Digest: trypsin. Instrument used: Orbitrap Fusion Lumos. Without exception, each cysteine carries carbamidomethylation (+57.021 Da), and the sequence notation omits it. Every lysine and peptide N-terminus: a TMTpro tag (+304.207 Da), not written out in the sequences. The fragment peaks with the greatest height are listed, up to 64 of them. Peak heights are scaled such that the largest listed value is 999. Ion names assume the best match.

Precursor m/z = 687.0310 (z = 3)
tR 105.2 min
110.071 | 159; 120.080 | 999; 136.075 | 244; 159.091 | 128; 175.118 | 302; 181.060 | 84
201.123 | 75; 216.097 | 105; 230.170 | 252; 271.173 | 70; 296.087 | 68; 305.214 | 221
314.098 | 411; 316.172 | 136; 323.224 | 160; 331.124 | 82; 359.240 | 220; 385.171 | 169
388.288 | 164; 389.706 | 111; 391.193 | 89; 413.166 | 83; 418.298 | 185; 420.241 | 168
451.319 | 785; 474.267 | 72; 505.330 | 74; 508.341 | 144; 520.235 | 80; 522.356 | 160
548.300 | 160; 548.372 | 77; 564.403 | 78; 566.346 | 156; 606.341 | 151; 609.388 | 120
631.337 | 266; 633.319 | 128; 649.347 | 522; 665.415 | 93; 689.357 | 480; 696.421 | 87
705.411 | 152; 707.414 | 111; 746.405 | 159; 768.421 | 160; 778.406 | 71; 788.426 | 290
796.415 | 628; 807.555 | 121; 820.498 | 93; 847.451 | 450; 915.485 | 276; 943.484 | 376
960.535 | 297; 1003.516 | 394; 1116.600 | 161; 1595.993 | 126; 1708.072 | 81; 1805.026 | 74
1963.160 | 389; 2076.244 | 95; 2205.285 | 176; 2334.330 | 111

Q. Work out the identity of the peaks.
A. y(1) (175.118) | y(3) (359.240) | y(4) (474.267) | y(6) (689.357) | y(7) (788.426) | y(9) (1003.516) | y(10) (1116.600) | b(1) (420.241) | b(2) (548.300) | b(3) (649.347) | b(4) (796.415) | b(5) (943.484) | y(2)-NH3 (271.173) | b(3)-H2O (631.337) | b(4)-H2O (778.406) | a(4) (768.421) | a(5) (915.485) | internal-SQD (331.124) | imm F (120.080) | whole tag (305.214)

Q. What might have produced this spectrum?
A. DQTFFLSQVSQDALR
Confidence in the match: confident
Not ruled out: none

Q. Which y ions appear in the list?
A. y1, y3, y4, y6, y7, y9 and y10.